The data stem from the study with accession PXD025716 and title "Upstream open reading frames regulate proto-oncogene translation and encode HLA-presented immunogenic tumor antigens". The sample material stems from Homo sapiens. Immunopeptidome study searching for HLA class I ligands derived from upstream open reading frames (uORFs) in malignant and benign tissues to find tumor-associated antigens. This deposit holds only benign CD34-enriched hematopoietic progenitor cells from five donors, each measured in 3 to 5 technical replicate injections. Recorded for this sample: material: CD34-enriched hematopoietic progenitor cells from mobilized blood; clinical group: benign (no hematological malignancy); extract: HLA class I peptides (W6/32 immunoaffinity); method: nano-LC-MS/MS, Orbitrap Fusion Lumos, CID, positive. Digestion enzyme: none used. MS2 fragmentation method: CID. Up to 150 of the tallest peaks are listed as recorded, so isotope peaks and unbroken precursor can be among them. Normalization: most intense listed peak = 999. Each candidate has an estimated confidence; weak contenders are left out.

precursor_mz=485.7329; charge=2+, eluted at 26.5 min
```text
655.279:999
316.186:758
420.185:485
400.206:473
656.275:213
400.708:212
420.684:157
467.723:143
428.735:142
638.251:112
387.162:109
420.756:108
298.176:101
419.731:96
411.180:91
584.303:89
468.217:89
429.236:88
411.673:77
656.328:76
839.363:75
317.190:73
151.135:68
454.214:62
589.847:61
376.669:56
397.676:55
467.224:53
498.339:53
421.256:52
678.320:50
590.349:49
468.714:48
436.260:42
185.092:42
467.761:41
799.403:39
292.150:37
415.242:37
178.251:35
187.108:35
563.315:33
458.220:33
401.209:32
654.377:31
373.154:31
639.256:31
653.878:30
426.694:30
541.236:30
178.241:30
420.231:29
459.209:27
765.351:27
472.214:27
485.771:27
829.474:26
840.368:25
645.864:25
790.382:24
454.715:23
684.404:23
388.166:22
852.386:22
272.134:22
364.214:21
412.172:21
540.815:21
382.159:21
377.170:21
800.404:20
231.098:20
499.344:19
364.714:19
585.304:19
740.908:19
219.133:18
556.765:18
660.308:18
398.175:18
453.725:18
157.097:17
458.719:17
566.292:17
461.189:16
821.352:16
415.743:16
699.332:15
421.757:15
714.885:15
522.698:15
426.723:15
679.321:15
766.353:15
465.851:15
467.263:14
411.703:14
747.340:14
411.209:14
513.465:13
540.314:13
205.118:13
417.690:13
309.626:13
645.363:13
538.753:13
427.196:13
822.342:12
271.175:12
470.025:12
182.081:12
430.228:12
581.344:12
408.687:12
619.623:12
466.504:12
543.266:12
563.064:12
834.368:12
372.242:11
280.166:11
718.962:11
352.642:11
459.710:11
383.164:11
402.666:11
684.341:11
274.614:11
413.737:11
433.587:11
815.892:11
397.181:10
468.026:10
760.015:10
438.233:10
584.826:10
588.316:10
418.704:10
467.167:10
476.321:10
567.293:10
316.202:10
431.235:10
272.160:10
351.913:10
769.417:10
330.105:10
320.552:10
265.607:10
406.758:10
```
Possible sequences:
  DRDPGNPSL - 99%
Modified residues: none
Molecular formula: C39H63N13O16
Calculated mass: 969.4516 Da
Intensity explained: 47%
Bonds covered: 6 of 8
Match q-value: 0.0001
Organism: Homo sapiens
Peak identities: PS-CO internal (157.097); PS internal (185.092); y(2) (219.133); b(2) (272.134); y(3)-H2O (298.176); y(3) (316.186); y(3) isotope (317.190); b(7)^2 (376.669); b(7)^2 isotope (377.170); b(3) (387.162); b(3) isotope (388.166); b(8)-H2O^2 (411.180); b(8)-NH3^2 (411.673); b(8)-NH3^2 isotope (412.172); b(8)^2 (420.185); b(8)^2 isotope (420.684); y(4) (430.228); b(5) (541.236); y(6)-H2O (566.292); y(6)-H2O isotope (567.293); y(6) (584.303); y(6) isotope (585.304); b(6)-NH3 (638.251); b(6)-NH3 isotope (639.256); b(6) (655.279); y(7) (699.332); b(8)-H2O (821.352); b(8)-NH3 (822.342); b(8) (839.363); b(8) isotope (840.368)